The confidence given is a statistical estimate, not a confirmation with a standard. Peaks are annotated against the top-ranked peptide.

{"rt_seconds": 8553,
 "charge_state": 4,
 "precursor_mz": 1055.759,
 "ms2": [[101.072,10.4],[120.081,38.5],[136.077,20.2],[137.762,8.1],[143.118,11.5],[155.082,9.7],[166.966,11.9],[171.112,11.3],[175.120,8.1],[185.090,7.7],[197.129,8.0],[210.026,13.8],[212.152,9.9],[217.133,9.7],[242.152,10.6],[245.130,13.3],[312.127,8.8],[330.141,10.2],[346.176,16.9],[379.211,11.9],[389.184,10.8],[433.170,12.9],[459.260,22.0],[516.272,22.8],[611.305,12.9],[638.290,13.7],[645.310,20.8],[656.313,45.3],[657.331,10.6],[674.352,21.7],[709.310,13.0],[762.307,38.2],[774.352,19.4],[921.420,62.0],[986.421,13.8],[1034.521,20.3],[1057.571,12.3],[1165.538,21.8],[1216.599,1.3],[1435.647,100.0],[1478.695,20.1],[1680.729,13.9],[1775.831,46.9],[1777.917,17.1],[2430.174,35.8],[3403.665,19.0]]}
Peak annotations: 175.12 y1 +R, 379.21 y3 +GF, 516.27 y4 +H, 645.31 y5 +E, 774.35 y6 +E, 921.42 y7 +F, 1034.52 y8 +I, 1165.54 y9 +M, 389.18 y9 3+, 1478.70 y12 +GQQ, 1775.83 y15 +PSL, 346.18 b3 +TPF, 459.26 b4 +I, 674.35 b6 +TN, 1435.65 b14, 638.29 y10-H2O 2+, 657.33 b6-NH3, 171.11 a2, 155.08 int. PG, 185.09 int. PS, 217.13 int. PF-CO, 242.15 int. IQ, 245.13 int. PF, 330.14 int. TGNG, 433.17 int. PGYD, 101.07 Q immonium, 120.08 F immonium, 136.08 Y immonium
Proposed peptide: TPFITNPGYDTGNGIQLPGTSGQQPSLGQQMIFEEHGFR
Estimated probability: 90%
Mods: none | Calculated monoisotopic mass: 4219.0069 Da | Explained intensity: 67% | Cleavages seen: 14 of 38 | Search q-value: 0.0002 | Precursor neutral mass: 4219.007 Da | Order not shown by the fragments: T1-F3, T5-N6, P7-G14, I15-Q24, P25-L27, G28-Q30, G37-F38

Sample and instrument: Protein cleavage by trypsin. Data were collected on Q Exactive HF.